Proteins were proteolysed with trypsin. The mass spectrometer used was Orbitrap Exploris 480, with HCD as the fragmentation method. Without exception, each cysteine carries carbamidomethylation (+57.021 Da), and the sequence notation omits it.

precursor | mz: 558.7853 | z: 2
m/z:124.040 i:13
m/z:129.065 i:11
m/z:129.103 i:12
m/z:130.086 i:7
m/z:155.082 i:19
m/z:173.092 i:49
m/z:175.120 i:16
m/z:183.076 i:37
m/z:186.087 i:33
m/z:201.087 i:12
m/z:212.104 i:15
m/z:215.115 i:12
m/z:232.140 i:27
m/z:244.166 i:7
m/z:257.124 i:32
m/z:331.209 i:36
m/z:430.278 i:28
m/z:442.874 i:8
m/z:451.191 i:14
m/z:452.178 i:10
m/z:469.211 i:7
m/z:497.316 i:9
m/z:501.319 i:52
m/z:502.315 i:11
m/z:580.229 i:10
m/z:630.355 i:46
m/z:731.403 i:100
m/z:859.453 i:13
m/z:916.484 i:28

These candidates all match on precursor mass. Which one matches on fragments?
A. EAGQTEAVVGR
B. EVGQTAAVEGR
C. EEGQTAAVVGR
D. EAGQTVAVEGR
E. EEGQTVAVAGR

Option A, EAGQTEAVVGR. Compare the matched b and y ions: 10 for A, 2 for B, 5 for C, 7 for D and 2 for E.

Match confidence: firm
Fragment assignments: 175.120: y1 | 232.140: y2 | 331.209: y3 | 430.278: y4 | 501.319: y5 | 630.355: y6 | 731.403: y7 | 859.453: y8 | 916.484: y9 | 201.087: b2 | 215.115: y2-NH3 | 183.076: b2-H2O | 469.211: b5-H2O | 173.092: a2 | 129.065: internal AG | 186.087: internal GQ | 257.124: internal AGQ